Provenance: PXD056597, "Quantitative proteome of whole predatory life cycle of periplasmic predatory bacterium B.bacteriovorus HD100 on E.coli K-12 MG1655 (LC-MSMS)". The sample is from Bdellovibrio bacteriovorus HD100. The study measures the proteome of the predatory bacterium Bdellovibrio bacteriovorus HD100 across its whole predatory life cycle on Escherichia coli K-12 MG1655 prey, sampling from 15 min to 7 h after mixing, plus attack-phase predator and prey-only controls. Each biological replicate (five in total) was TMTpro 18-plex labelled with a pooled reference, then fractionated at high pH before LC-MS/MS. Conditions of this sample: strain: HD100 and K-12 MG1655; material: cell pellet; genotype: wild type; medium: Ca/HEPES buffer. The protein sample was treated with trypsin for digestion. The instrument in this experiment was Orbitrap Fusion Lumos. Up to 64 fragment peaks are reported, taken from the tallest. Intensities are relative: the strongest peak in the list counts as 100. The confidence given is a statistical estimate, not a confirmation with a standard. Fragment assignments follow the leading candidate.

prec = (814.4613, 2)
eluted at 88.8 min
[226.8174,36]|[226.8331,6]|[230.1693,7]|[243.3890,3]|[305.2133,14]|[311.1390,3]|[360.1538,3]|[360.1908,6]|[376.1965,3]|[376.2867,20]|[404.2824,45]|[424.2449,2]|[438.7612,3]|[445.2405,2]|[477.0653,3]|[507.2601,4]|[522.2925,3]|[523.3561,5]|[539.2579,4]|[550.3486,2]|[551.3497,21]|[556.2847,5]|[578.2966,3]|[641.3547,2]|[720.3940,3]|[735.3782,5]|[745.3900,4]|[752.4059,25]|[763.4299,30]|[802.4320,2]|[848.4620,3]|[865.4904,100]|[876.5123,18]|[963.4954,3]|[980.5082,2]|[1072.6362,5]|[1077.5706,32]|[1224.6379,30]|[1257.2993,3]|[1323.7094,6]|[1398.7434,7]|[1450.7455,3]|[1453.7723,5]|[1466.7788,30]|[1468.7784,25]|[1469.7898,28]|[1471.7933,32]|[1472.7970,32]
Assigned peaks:
- y7, 865.4904
- b1, 404.2824
- y9, 1077.5706
- b4, 763.4299
- y10, 1224.6379
- y6, 752.4059
- b2, 551.3497
- a1, 376.2867
- b5, 876.5123
- intact tag, 305.2133
- int PVY, 360.1908
- y4, 556.2847
- y6-NH3, 735.3782
- a2, 523.3561
- b7, 1072.6362
- int PVYF, 507.2601
- y4-NH3, 539.2579
- y8-NH3, 963.4954
- y7-NH3, 848.4620
- y3-NH3, 376.1965
- int FPD, 360.1538
- int PVYFA, 578.2966
- int PDIPV, 522.2925
- int YF, 311.1390
- y8, 980.5082
Top candidate: [TMTpro]-VFPDIPVYFAR (confidence 99%)
Modifications: a TMTpro tag on the N-terminus | Formula: C74[13C]7H119N15[15N]2O18 | Error: -0.9 ppm | Explained intensity: 61% | Cleavages seen: 6 of 10 | Source protein: Predicted metal-dependent hydrolase (Bd3303, Q6MI67) | Residues: 76-86 | Precursor neutral mass: 1626.908 Da